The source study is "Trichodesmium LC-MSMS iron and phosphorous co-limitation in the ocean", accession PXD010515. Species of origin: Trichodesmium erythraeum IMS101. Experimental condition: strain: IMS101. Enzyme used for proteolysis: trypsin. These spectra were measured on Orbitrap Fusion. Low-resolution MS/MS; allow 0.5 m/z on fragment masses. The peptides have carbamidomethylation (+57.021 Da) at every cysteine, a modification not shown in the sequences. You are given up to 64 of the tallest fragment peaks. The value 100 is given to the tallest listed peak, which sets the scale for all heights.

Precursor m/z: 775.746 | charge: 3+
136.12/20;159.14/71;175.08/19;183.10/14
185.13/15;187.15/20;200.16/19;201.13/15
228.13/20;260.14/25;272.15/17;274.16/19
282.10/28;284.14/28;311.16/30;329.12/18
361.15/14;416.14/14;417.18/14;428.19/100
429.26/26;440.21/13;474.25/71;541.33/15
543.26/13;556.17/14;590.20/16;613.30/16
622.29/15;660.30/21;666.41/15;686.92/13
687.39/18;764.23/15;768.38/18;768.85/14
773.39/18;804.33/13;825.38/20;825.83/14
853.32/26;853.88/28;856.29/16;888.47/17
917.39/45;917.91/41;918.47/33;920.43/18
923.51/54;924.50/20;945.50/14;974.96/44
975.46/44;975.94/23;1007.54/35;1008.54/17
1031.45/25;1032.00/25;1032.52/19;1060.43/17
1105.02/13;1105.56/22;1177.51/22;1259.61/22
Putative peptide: SGTTSLENYIAQHPWVIPAIK
Reliability: 90%
Elemental formula: C107H165N27O31 | Share of listed intensity explained: 31% | Backbone bonds with an ion: 9 of 20 | Protein: Sulfotransferase (Tery_2859, Q110P1) | Protein's organism: Trichodesmium erythraeum | Observed mass: 2324.216 Da
What each peak is:
imm Y: 136.12
imm W: 159.14
b3-H2O+: 228.13
y2+: 260.14
b4-H2O+: 329.12
b5-H2O+: 416.14
y4+: 428.19
y4+ M+1: 429.26
y5+: 541.33
y12++: 687.39
y13++: 768.38
y14++: 825.38
y8+: 923.51
y8+ M+1: 924.50
y9+: 1060.43
y11+: 1259.61